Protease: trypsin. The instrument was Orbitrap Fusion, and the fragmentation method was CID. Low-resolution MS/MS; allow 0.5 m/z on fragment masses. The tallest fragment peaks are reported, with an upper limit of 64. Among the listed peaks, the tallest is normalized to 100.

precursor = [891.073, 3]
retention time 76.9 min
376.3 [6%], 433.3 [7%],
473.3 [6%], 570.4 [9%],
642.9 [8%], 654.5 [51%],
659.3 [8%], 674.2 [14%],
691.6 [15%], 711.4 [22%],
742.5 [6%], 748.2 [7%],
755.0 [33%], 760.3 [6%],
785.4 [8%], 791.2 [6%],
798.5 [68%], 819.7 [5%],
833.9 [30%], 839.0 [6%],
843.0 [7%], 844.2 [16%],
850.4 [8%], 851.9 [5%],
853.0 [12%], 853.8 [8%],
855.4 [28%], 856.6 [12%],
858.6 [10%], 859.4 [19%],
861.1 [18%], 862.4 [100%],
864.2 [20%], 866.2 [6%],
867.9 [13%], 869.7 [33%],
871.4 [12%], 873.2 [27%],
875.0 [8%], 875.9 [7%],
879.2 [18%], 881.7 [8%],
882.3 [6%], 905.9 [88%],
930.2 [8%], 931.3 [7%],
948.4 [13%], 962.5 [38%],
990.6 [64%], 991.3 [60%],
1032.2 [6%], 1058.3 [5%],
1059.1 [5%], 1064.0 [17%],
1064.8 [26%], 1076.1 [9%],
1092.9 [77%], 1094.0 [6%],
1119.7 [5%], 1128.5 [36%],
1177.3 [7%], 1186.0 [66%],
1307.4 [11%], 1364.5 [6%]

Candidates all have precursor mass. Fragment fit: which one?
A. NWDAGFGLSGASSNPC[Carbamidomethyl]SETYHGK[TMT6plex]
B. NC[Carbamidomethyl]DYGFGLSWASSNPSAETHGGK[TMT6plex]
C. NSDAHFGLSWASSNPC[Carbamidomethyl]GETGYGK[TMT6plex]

It's A: NWDAGFGLSGASSNPC[Carbamidomethyl]SETYHGK[TMT6plex]. Looking at matched b and y ions, we get 24 for A, 4 for B and 5 for C.

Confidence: 99%
Ions assigned: 376.3 (y(1)), 433.3 (y(2)), 570.4 (y(3)), 654.5 (y(9)(2+)), 674.2 (b(6)-NH3 or b(14)-H2O(2+)), 711.4 (y(10)(2+)), 748.2 (b(7)), 755.0 (y(11)(2+)), 791.2 (y(21)(3+)), 798.5 (y(12)(2+)), 833.9 (y(13)(2+)), 862.4 (y(14)(2+)), 905.9 (y(15)(2+)), 948.4 (b(9)), 962.5 (y(16)(2+)), 990.6 (y(17)(2+)), 1064.8 (y(18)(2+)), 1092.9 (y(19)(2+)), 1128.5 (y(20)(2+)), 1186.0 (y(21)(2+)), 1307.4 (y(9)), 1364.5 (b(14))